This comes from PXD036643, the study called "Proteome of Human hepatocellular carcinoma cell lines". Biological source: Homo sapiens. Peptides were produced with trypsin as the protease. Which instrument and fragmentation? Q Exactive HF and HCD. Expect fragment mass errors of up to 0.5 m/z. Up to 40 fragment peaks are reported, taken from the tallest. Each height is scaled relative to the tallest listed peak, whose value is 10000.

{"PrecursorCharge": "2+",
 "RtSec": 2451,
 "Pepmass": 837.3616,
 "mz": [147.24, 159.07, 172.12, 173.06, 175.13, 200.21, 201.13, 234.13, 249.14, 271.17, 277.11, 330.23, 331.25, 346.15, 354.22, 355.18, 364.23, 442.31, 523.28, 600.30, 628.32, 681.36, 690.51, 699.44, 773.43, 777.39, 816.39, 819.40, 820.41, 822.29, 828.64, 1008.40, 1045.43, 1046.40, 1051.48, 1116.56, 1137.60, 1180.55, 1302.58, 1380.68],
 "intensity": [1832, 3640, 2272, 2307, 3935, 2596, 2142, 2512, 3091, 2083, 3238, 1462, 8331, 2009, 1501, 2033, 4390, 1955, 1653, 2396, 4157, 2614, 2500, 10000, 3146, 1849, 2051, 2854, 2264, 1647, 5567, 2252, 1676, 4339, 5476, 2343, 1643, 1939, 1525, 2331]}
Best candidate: FESLEPEMNNQASR with a sodium ion in place of a proton (+21.982 Da); the site is not settled
ID confidence: low
Fragment assignments: 175.13: y1; 820.41: y7; 1046.40: y9; 699.44: y12^2+; 277.11: b2; 364.23: b3; 628.32: b5; 1180.55: y10-NH3; 1380.68: y12-NH3; 690.51: y12-H2O^2+; 346.15: b3-H2O; 249.14: a2; 600.30: a5; 828.64: precursor-H2O^2+